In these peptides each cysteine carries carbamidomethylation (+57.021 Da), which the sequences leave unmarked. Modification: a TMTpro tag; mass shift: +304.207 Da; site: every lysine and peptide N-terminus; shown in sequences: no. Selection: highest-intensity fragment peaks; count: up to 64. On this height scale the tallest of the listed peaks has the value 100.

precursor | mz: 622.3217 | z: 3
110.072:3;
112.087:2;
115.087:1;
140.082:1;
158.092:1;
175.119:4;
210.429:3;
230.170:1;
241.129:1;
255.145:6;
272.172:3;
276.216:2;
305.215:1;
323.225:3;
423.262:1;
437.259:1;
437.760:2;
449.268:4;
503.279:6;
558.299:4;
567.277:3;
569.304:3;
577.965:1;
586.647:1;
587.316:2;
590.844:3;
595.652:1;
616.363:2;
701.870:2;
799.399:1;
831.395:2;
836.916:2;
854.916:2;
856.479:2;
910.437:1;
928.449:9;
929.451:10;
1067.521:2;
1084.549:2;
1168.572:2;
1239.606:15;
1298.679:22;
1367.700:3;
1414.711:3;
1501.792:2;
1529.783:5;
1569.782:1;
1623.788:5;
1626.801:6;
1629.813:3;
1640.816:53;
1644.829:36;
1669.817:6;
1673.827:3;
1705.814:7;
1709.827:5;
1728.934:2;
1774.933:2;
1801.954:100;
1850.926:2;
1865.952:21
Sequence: M(ox)DLTRPSGEASQPR (very high)
Modified residues: oxidation on M1
Precursor error: -0.0 ppm
Share of listed intensity explained: 22%
Bonds covered: 7 of 13
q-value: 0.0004
Organism: Python bivittatus
Order not shown by the fragments: M1-D2, L3-T4, S7-E9, A10-Q12
Assigned peaks:
1298.68: y12
929.45: y9 M+1
928.45: y9
503.28: b2-64
255.15: y2-17
1529.78: b12-64
558.30: y5
175.12: y1
1673.83: b13-17
567.28: b2
272.17: y2
1067.52: y10-17
831.40: y8
616.36: b3-64
112.09: imm(R-17)
836.92: b13-18^2
1168.57: y11-17
1084.55: y10
305.22: whole tag
158.09: y1-17
910.44: y9-18

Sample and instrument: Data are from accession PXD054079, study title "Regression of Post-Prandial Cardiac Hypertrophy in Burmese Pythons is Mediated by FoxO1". The sample analysed here came from Python bivittatus. Recorded for this sample: material: heart ventricle tissue; mixed: pooled feeding timepoints (TMT multiplex). enzyme=trypsin. Mass spectrometer: Q Exactive HF-X. Charge deconvolution was applied to those fragments whose charge was readable.